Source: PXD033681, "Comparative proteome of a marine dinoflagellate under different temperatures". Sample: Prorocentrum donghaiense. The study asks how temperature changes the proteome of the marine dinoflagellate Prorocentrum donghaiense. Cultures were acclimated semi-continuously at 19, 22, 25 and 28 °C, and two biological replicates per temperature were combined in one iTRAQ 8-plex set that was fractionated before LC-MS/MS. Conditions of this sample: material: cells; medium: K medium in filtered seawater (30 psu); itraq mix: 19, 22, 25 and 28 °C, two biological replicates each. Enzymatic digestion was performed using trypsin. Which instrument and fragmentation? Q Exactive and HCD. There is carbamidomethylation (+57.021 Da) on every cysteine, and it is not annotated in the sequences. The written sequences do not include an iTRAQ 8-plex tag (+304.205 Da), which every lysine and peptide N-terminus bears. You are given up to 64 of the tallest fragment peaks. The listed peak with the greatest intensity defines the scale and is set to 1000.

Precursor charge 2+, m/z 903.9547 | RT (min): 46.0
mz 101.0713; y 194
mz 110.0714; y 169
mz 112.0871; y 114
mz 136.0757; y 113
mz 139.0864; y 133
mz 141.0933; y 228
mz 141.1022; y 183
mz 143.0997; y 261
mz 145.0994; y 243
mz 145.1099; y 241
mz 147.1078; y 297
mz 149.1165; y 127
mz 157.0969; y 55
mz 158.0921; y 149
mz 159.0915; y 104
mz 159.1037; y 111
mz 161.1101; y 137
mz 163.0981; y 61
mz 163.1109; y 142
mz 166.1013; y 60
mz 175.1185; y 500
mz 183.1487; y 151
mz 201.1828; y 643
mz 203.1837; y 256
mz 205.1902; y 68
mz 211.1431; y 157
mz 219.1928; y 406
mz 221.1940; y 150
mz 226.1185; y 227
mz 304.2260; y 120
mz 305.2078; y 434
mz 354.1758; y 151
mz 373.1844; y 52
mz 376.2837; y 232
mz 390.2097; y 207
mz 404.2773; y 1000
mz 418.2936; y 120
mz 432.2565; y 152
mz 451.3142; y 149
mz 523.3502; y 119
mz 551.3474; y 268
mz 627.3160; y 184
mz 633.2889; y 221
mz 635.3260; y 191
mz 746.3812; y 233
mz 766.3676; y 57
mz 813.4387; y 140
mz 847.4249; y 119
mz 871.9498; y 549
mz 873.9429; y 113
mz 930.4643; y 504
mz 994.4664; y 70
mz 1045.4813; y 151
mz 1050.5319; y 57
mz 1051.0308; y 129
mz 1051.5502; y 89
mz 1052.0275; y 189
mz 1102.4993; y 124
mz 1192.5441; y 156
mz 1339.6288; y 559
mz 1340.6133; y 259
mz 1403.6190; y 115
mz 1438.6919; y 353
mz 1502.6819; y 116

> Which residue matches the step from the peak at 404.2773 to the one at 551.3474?
The observed gap, 147.0701, agrees with the residue mass of phenylalanine (F), 147.0684.

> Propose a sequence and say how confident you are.
VFFDM(ox)TIGGESAGR
Reliability: confident

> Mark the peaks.
imm. R-NH3 (112.0871) | y1-NH3 (158.0921) | y1 (175.1185) | y4-NH3 (373.1844) | a1 (376.2837) | y4 (390.2097) | b1 (404.2773) | a2 (523.3502) | b2 (551.3474) | y7 (633.2889) | y8 (746.3812) | b4 (813.4387) | y9 (847.4249) | parent-CH4SO++ (871.9498) | y10-CH4SO (930.4643) | y10 (994.4664) | y11-CH4SO (1045.4813) | y13-CH4SO (1339.6288) | y13 (1403.6190)

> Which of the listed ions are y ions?
y1, y4, y7, y8, y9, y10 and y13.

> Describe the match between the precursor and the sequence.
theoretical_mz=903.9535; error=+1.3 ppm.